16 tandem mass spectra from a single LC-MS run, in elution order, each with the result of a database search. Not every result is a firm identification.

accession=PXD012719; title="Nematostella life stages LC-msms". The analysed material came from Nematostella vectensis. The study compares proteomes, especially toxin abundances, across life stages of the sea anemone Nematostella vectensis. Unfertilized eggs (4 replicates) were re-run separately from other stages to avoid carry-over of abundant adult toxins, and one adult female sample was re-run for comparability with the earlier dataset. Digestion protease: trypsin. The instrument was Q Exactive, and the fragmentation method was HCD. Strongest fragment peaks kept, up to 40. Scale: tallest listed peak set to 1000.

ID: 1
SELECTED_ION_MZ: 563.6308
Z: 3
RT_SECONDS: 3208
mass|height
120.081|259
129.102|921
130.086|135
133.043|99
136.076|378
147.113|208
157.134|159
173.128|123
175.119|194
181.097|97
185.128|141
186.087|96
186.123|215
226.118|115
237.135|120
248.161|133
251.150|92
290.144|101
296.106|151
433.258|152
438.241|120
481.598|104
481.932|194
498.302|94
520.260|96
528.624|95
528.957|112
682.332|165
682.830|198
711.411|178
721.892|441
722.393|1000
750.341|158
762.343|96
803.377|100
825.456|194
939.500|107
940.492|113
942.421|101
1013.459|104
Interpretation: GKGTFDSGLNGGVHLTK with an M+1 precursor
Confidence: 0.90
Mods: none; Theoretical neutral mass: 1686.8689 Da; Explained intensity: 34%; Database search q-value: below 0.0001; Source protein: Succinate--CoA ligase [GDP-forming] subunit beta, mitochondrial (NEMVEDRAFT_v1g163681, A7RX31); Position in protein: 96-112
Fragment annotation:
120.081	immonium F
129.102	y1-H2O
130.086	y1-NH3
147.113	y1
186.123	b2
226.118	b3-NH3
248.161	y2
498.302	y4
711.411	y7
750.341	b8
825.456	y8

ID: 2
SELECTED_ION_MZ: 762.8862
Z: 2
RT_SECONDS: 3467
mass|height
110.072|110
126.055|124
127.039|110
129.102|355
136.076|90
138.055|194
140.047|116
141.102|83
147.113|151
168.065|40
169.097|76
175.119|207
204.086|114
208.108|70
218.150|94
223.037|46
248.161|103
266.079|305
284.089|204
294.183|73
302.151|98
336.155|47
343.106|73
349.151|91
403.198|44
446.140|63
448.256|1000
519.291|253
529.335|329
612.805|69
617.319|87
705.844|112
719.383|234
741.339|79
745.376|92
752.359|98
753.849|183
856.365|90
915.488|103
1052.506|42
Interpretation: LWGDHGQAALEQAK with an M+1 precursor
Confidence: 0.85
Mods: none; Theoretical neutral mass: 1522.7528 Da; Explained intensity: 17%; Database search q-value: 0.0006; Source protein: NEDD8-activating enzyme E1 regulatory subunit (NEMVEDRAFT_v1g182319, A7RV71); Position in protein: 18-31
Fragment annotation:
110.072	immonium H
129.102	y1-H2O
147.113	y1
218.150	y2
612.805	y12++
705.844	y13++
915.488	y9

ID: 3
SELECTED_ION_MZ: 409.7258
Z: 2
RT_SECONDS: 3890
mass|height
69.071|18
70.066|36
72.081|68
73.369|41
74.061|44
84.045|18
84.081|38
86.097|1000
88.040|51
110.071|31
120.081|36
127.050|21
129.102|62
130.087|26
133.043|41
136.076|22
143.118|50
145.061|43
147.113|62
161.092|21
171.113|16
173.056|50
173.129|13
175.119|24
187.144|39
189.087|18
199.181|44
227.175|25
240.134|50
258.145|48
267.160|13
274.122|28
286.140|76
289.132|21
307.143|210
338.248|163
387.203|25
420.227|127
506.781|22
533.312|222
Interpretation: DGILLC[Carbamidomethyl]K
Confidence: 0.85
Runners-up: GDLILC[Carbamidomethyl]K [0.10]
Another sequence also explains some of the peaks.
Mods: carbamidomethylation on C6; Theoretical neutral mass: 817.4368 Da; Explained intensity: 77%; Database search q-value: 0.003; Source protein: Uncharacterized protein (NEMVEDRAFT_v1g167354, A7S7E1); Position in protein: 162-168
Fragment annotation, assuming the first:
84.081	immonium K-NH3
86.097	immonium L/I
88.040	a1
129.102	y1-H2O
130.087	y1-NH3
133.043	immonium C(cam)
143.118	int(GI-CO)
145.061	a2
147.113	y1
171.113	int(GI)
173.056	b2
199.181	int(IL-CO)
227.175	int(IL)
258.145	a3
267.160	y4++
274.122	int(LC[Carbamidomethyl])
286.140	b3
289.132	y2-H2O
307.143	y2
387.203	int(LLC[Carbamidomethyl])
420.227	y3
533.312	y4

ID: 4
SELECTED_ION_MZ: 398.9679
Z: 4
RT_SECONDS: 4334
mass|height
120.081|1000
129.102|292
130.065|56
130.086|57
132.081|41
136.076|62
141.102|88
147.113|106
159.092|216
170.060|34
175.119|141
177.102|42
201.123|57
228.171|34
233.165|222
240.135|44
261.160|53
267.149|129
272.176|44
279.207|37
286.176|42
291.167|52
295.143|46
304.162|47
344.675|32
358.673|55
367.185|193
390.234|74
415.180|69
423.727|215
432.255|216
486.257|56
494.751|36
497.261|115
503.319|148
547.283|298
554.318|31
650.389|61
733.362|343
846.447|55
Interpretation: VKEELFLWDKER with an M+1 precursor
Confidence: 0.99
Mods: none; Theoretical neutral mass: 1590.8406 Da; Explained intensity: 67%; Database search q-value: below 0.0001; Source protein: Trimethyllysine dioxygenase, mitochondrial (NEMVEDRAFT_v1g122521, A7SLB9); Position in protein: 76-87
Fragment annotation:
120.081	immonium F
159.092	immonium W
175.119	y1
228.171	b2
233.165	int(LF-CO)
261.160	int(LF)
291.167	b5-H2O++
304.162	y2
358.673	y5-NH3++
367.185	y5++
423.727	y6++
432.255	y3
486.257	b4
497.261	y7++
547.283	y4
733.362	y5
846.447	y6

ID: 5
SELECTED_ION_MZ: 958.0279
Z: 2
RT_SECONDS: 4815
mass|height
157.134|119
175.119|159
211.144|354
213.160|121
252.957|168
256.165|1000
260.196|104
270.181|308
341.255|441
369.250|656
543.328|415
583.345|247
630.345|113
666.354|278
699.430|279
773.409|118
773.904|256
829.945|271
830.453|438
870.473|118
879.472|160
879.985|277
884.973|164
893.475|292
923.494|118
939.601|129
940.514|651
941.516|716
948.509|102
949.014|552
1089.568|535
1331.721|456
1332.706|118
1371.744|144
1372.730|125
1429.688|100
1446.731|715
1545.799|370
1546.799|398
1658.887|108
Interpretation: VGVLVDNKMQMRPWLK with an M+1 precursor
Confidence: 0.99
Mods: none; Theoretical neutral mass: 1913.0379 Da; Explained intensity: 69%; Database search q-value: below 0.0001; Source protein: Vitellogenin (NEMVEDRAFT_v1g205229, A7S177); Position in protein: 979-994
Fragment annotation:
213.160	int(VL)
256.165	b3
260.196	y2
270.181	int(GVL)
341.255	a4
369.250	b4
543.328	y4
583.345	b6
666.354	y10++
699.430	y5
773.409	y12++
773.904	y12++ 13C
829.945	y13++
830.453	y13++ 13C
870.473	y14-H2O++
879.472	y14++
948.509	precursor-H2O++
949.014	precursor-NH3++
1089.568	y8
1331.721	y10
1446.731	y11
1545.799	y12
1546.799	y12 13C
1658.887	y13

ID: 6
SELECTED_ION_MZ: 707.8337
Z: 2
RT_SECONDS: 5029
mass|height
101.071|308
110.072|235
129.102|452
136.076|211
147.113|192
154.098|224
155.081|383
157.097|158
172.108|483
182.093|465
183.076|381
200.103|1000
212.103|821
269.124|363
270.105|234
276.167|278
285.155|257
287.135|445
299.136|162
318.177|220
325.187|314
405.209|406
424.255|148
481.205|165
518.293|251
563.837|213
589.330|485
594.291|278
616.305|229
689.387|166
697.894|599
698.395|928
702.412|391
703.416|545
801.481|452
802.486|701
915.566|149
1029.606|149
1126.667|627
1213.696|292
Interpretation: [Carbamyl]-LQYSTYPAGDTR
Confidence: 0.40
Fragment annotation:
101.071	immonium Q
129.102	a1
136.076	immonium Y
157.097	b1
276.167	y2
285.155	b2
616.305	y6

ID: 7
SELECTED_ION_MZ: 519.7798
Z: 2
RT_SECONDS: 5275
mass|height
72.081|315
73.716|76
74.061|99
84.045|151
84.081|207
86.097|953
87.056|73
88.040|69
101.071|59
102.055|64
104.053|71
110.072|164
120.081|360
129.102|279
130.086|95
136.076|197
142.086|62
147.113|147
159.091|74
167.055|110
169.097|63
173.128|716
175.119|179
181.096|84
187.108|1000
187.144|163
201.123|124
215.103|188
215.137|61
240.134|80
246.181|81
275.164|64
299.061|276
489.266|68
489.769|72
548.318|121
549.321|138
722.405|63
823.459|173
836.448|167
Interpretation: DVTSEFLVK with an M+1 precursor
Confidence: 0.70
Fragment annotation:
72.081	immonium V
74.061	immonium T
84.045	immonium E-H2O
84.081	immonium K-NH3
86.097	immonium L/I
88.040	a1
102.055	immonium E
120.081	immonium F
129.102	y1-H2O
130.086	y1-NH3
147.113	y1
173.128	int(VT-CO)
187.108	a2
201.123	int(VT)
215.103	b2
246.181	y2
722.405	y6
823.459	y7

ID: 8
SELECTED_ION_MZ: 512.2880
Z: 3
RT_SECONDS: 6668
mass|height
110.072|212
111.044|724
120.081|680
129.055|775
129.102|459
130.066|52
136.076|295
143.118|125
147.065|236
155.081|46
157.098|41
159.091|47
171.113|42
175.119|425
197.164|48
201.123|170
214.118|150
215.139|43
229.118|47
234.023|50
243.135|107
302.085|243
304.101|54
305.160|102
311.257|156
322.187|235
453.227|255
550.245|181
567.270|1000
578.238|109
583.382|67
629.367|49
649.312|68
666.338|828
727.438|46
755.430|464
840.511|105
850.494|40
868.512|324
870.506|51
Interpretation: KLLEVDGIVNMFR with an M+1 precursor
Confidence: 0.99
Mods: none; Theoretical neutral mass: 1532.8385 Da; Explained intensity: 59%; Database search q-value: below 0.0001; Source protein: T-complex protein 11-like protein 1 (NEMVEDRAFT_v1g241427, A7RXT1); Position in protein: 151-163
Fragment annotation:
120.081	immonium F
143.118	int(GI-CO)
171.113	int(GI)
175.119	y1
201.123	int(EV-CO)
214.118	int(VN)
215.139	int(LE-CO)
229.118	int(EV)
243.135	int(LE)
305.160	y2-NH3
322.187	y2
453.227	y3
550.245	y4-NH3
567.270	y4
583.382	b5
649.312	y5-NH3
666.338	y5
727.438	a7
755.430	b7
850.494	b8-H2O
868.512	b8

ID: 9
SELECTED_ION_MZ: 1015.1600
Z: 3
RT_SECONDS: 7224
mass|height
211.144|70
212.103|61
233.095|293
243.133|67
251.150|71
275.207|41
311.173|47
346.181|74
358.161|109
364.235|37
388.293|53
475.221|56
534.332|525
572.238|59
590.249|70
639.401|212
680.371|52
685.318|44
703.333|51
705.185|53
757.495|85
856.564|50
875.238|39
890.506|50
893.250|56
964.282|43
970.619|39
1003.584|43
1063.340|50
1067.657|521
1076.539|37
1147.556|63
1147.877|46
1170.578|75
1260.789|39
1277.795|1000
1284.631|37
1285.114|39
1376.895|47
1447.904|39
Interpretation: TMLEDLGMDEDDDDAVPLPNVNAAILKK with an M+1 precursor
Confidence: 0.99
Mods: none; Theoretical neutral mass: 3041.4573 Da; Explained intensity: 83%; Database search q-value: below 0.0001; Source protein: S-phase kinase-associated protein 1 (NEMVEDRAFT_v1g164893, A7S0E4); Position in protein: 29-56
Fragment annotation:
211.144	int(PL)
212.103	int(PN)
233.095	b2
243.133	int(LE)
275.207	y2
311.173	int(PNV)
346.181	b3
358.161	int(LED)
388.293	y3
475.221	b4
534.332	y10++
572.238	b5-H2O
590.249	b5
639.401	y12++
685.318	b6-H2O
703.333	b6
757.495	y7
856.564	y8
1067.657	y10
1076.539	y20++
1170.578	y22++
1277.795	y12
1284.631	y24++
1447.904	y14

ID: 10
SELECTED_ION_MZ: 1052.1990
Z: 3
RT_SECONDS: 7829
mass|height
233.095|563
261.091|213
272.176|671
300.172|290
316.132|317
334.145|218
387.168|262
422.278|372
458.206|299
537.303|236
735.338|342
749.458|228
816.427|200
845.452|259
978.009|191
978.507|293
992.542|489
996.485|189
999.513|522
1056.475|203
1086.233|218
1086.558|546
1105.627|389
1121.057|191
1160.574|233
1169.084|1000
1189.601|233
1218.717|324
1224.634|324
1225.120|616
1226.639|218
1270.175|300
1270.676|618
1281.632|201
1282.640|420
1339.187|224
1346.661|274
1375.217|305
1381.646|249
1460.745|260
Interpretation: TMTAALNIPHFGYC[Carbamidomethyl]DEILLNELVDFKK with an M+2 precursor
Confidence: 0.90
Mods: carbamidomethylation on C14; Theoretical neutral mass: 3151.5722 Da; Explained intensity: 47%; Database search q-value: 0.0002; Source protein: Dihydrolipoamide acetyltransferase component of pyruvate dehydrogenase complex (NEMVEDRAFT_v1g90374, A7RQN7); Position in protein: 197-223
Fragment annotation:
233.095	b2
316.132	b3-H2O
334.145	b3
387.168	b4-H2O
422.278	y3
458.206	b5-H2O
537.303	y4
749.458	y6
816.427	b8
978.507	y16++
992.542	y8
1105.627	y9
1160.574	y19-NH3++
1169.084	y19++
1218.717	y10
1282.640	y21++
1339.187	y22++
1460.745	y25++

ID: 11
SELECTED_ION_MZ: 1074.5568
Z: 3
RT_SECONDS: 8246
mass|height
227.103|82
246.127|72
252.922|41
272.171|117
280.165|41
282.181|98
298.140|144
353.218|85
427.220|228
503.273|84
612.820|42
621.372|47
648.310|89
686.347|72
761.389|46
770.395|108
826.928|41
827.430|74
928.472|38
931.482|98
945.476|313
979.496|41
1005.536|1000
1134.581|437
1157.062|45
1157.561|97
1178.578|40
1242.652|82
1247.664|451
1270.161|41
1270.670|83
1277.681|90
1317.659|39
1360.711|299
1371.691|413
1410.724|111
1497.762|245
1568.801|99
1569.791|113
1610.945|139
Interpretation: ALHPNDPSLPSLEPAIASYLEPSAEFLSVR with an M+1 precursor
Confidence: 0.90
Mods: none; Theoretical neutral mass: 3219.6452 Da; Explained intensity: 75%; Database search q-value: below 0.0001; Source protein: Ku domain-containing protein (NEMVEDRAFT_v1g245417, A7SI21); Position in protein: 298-327
Fragment annotation:
227.103	int(EP)
282.181	int(PAI)
298.140	int(EPA)
353.218	int(PAIA)
427.220	int(PSLE)
503.273	y9++
612.820	b12-H2O++
621.372	y5
648.310	b6
686.347	b13++
761.389	b15-H2O++
770.395	b15++
826.928	b16++
827.430	b16++ 13C
945.476	b9
1005.536	y9
1134.581	y10
1242.652	b12
1247.664	y11
1371.691	b13
1410.724	y12
1497.762	y13
1568.801	y14

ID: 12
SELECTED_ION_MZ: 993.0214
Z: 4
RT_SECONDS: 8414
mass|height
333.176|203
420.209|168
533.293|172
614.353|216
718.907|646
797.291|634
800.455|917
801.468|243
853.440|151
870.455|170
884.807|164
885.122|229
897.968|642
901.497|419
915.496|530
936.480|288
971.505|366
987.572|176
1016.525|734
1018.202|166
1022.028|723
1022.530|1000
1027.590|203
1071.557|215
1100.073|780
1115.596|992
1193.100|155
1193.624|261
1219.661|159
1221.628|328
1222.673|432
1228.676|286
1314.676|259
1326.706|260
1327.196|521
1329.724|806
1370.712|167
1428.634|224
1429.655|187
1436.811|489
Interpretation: IMKGISAVDPSQSPLGWGVTFGWDPELVRDLPALDAK with an M+3 precursor
Confidence: 0.90
Mods: none; Theoretical neutral mass: 3965.0397 Da; Explained intensity: 50%; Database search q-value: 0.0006
Fragment annotation:
333.176	y3
614.353	y6
718.907	y13++
800.455	b8
884.807	y24+++
897.968	y16++
915.496	b9
971.505	y17++
1022.028	y18++
1022.530	y18++ 13C
1071.557	y19++
1100.073	y20++
1193.100	y21++
1221.628	y22++
1314.676	b13
1326.706	y24++
1436.811	y13

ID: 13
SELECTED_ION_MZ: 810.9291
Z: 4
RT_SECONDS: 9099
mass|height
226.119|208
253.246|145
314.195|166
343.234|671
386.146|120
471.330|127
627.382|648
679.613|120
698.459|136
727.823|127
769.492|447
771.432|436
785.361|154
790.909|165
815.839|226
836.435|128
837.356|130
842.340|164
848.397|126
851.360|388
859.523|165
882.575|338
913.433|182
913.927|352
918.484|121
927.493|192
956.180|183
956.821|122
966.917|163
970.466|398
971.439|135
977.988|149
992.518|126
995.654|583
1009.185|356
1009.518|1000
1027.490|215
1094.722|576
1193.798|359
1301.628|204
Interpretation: TIC[Carbamidomethyl]SGLNGHIEMSSLQDAMVVILANLKPVK with an M+2 precursor
Confidence: 0.45
Runners-up: TIC[Carbamidomethyl]SGLN[Deamidated]GHIEMSSLQDAMVVILANLKPVK with an M+1 precursor [0.40]; TIC[Carbamidomethyl]SGLNGHIEMSSLQ[Deamidated]DAMVVILANLKPVK with an M+1 precursor [0.05]
The extra dalton could be deamidation or an isotope peak.
Source protein: tRNA-binding domain-containing protein (NEMVEDRAFT_v1g87276, A7RN11); Position in protein: 31-60
Fragment annotation, assuming the first:
343.234	y3
471.330	y4
698.459	y6
769.492	y7
785.361	b8-H2O
882.575	y8
995.654	y9
1094.722	y10
1193.798	y11

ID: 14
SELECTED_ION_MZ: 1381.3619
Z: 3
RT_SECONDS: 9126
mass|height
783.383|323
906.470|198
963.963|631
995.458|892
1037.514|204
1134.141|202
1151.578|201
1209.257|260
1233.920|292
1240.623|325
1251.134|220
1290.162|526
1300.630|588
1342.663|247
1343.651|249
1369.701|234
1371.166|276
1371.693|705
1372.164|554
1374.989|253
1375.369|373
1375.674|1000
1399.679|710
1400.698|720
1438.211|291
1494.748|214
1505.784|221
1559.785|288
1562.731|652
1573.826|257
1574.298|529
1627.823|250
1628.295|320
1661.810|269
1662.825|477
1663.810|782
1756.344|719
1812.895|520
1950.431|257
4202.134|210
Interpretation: LQAGFLGEAHELMLESLN[Deamidated]LFHQVYGPLHPDIATC[Carbamidomethyl]YR with an M+1 precursor
Confidence: 0.90
Mods: deamidation on N18 and carbamidomethylation on C34; Theoretical neutral mass: 4140.0237 Da; Explained intensity: 53%; Source protein: Clu domain-containing protein (NEMVEDRAFT_v1g60050, A7RFD0); Position in protein: 909-944
Fragment annotation:
783.383	y6
963.963	y16++
995.458	y8
1037.514	y17++
1151.578	y19++
1240.623	b22++
1290.162	b23++
1342.663	y11
1371.693	b24++
1374.989	precursor-H2O+++
1399.679	y12
1438.211	y24++
1494.748	y25++
1562.731	y13
1627.823	y27++
1661.810	y14
1662.825	y14 13C
1756.344	y30++
1812.895	y31++
1950.431	y34++

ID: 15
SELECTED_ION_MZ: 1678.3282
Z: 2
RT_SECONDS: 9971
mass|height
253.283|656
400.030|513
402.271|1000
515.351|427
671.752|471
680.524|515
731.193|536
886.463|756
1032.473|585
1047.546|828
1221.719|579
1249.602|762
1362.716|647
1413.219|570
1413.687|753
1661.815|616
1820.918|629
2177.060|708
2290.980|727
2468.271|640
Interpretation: SLQEAPLFYQGATQSAADLLSDMSNEALAIAK with an M+2 precursor
Confidence: 0.60
Runners-up: SLQEAPLFYQ[Deamidated]GATQSAADLLSDMSNEALAIAK with an M+1 precursor [0.25]; SLQEAPLFYQGATQ[Deamidated]SAADLLSDMSNEALAIAK with an M+1 precursor [0.05]
The extra dalton could be deamidation or an isotope peak.
Source protein: Opine dehydrogenase domain-containing protein (NEMVEDRAFT_v1g179381, A7RLH1); Position in protein: 232-263
Fragment annotation, assuming the first:
402.271	y4
515.351	y5
886.463	b8
1047.546	y10
1249.602	y12
1362.716	y13
1413.219	y27++
1661.815	y16
2177.060	y22

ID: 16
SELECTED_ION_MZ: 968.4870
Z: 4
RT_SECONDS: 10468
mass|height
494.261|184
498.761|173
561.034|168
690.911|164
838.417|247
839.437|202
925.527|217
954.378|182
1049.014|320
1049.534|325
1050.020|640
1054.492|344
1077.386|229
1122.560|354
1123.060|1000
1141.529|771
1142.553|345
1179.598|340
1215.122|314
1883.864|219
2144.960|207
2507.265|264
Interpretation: RPYGVPLVMQSFN[Deamidated]WQHGVFLATSLSSETTAAAEFK
Confidence: 0.20
Runners-up: RPYGVPLVMQSFNWQ[Deamidated]HGVFLATSLSSETTAAAEFK [0.15]; RPYGVPLVMQ[Deamidated]SFNWQHGVFLATSLSSETTAAAEFK [0.10]; RPYGVPLVMQSFNWQHGVFLATSLSSETTAAAEFK with an M+1 precursor [0.05]
Fragment annotation, assuming the first:
494.261	y4
498.761	b9-NH3++
838.417	y8
1049.534	b18++
1054.492	y10
1123.060	b19++
1141.529	y11
1179.598	b20++
1215.122	b21++